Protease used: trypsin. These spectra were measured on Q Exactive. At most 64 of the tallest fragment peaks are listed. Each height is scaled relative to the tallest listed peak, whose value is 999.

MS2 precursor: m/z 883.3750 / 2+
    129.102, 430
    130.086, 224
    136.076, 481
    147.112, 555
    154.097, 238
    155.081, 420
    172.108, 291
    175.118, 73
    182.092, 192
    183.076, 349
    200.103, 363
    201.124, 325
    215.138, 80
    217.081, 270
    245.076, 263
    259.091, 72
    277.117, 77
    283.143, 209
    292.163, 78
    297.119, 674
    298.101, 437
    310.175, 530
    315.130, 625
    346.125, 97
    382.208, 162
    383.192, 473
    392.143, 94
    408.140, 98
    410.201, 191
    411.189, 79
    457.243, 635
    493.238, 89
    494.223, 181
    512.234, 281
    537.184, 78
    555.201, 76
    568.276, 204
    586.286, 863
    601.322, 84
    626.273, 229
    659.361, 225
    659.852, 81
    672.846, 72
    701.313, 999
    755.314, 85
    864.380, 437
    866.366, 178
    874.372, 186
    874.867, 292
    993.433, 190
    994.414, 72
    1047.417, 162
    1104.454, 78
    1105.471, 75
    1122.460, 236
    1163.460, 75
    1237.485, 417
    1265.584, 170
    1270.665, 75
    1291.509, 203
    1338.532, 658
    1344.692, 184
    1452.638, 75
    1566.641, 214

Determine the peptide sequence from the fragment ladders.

The neutral mass of the precursor (m/z 883.3750, 2+) is 1764.735 Da.

With water plus a proton (19.018) as the starting point, the y ladder from the C-terminus reads:
y1 147.112: +128.094 = K
y2 310.175: +163.063 = Y
y3 457.243: +147.068 = F
y4 586.286: +129.043 = E
y5 701.313: +115.027 = maybe D
y6 864.380: +163.067 = Y
y8 1122.460: +258.080 = maybe E + E
y9 1237.485: +115.025 = D
y10 1338.532: +101.047 = T
y12 1566.641: +228.109 = a gap (could be D + L/I, or E + V, or M + P, in either order)
End of the y ladder to MH+: 199.10 = a gap (could be A + Q, in either order)

Series: b; read from: N-terminus; start: a proton (1.007):
b2 200.103: +199.096 = a gap (could be A + Q, in either order)
b3 315.130: +115.027 = D

b 315.130 plus y 1338.532 differs from the neutral mass plus two protons by 113.09 = L/I

These steps get as far as [199.096 Da]DLTD[258.080 Da]Y[115.027 Da]EFYK, leaving the gaps open. Leu and Ile weigh the same, so both are written L.

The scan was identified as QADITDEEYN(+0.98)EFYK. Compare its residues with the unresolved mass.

- QA: calculated 199.096, observed 199.096
- EE: calculated 258.085, observed 258.080
- N(+0.98): calculated 115.027, observed 115.027
Calculated mass 1764.737 Da; observed 1764.735 Da.

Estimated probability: 0.99
Fragment annotation: 129.102 (y(1)-H2O); 130.086 (y(1)-NH3); 136.076 (immonium Y); 147.112 (y(1)); 172.108 (a(2)); 182.092 (b(2)-H2O); 183.076 (b(2)-NH3); 200.103 (b(2)); 215.138 (internal IT); 217.081 (internal TD); 245.076 (internal DE); 259.091 (internal EE); 277.117 (internal EF); 292.163 (y(2)-H2O); 297.119 (b(3)-H2O); 298.101 (b(3)-NH3); 310.175 (y(2)); 315.130 (b(3)); 346.125 (internal TDE); 392.143 (internal N(+0.98)EF); 408.140 (internal EYN(+0.98)); 410.201 (b(4)-H2O); 411.189 (b(4)-NH3); 457.243 (y(3)); 512.234 (b(5)-NH3); 537.184 (internal DEEY); 568.276 (y(4)-H2O); 586.286 (y(4)); 626.273 (b(6)-H2O); 701.313 (y(5)); 755.314 (b(7)-H2O); 864.380 (y(6)); 874.372 (p-H2O++); 874.867 (p-NH3++); 1047.417 (b(9)-H2O); 1104.454 (y(8)-H2O); 1122.460 (y(8)); 1237.485 (y(9)); 1338.532 (y(10)); 1566.641 (y(12))